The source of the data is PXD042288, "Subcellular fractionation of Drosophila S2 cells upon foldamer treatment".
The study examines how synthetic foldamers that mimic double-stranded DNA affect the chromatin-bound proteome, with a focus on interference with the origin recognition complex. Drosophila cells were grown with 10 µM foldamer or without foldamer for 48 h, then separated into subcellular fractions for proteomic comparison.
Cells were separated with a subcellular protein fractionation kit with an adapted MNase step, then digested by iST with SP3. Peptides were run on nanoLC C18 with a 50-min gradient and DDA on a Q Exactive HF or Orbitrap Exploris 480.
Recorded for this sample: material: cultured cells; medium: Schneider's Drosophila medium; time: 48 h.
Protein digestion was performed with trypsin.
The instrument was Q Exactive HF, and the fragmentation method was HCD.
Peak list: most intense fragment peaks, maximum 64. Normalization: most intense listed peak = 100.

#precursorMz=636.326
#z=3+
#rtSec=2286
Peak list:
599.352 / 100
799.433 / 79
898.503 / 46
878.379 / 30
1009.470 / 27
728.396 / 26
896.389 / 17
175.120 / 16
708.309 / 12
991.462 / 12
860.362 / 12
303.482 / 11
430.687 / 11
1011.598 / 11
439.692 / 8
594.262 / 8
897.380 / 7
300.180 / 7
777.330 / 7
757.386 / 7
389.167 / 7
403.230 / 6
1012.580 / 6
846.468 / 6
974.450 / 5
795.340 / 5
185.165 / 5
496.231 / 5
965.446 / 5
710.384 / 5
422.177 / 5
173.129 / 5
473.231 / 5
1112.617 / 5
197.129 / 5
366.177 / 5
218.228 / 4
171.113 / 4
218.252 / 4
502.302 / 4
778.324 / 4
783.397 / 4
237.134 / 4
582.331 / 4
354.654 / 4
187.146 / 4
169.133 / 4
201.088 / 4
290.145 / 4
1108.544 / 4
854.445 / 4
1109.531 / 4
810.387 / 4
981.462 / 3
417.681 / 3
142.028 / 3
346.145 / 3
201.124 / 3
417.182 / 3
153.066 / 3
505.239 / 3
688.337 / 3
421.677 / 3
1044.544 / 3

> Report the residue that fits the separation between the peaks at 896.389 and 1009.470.
The gap equals 113.081 and corresponds to leucine or isoleucine (L/I), which has a residue mass of 113.084.

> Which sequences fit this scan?
VHENNNSTLVAEPVIDR (confidence 99%)

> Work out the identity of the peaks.
int(PV-CO) at 169.133, int(VA) at 171.113, y1 at 175.120, int(PV) at 197.129, int(AE) at 201.088, b2 at 237.134, y2 at 290.145, y5++ at 300.180, b6-NH3++ at 346.145, b6++ at 354.654, b3 at 366.177, b7-H2O++ at 389.167, y3 at 403.230, b8-H2O++ at 439.692, b9-H2O++ at 496.231, y4 at 502.302, b9++ at 505.239, y5-NH3 at 582.331, b5 at 594.262, y5 at 599.352, b6 at 708.309, y6-H2O at 710.384, y6 at 728.396, b7-H2O at 777.330, b7-NH3 at 778.324, b7 at 795.340, y7 at 799.433, b8-H2O at 878.379, b8 at 896.389, y8 at 898.503, b9-H2O at 991.462, b9 at 1009.470, y9 at 1011.598, b10 at 1108.544, y10 at 1112.617

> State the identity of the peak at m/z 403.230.
Identity of m/z 403.230: y3 - the last 3 residues (IDR), charge 1+.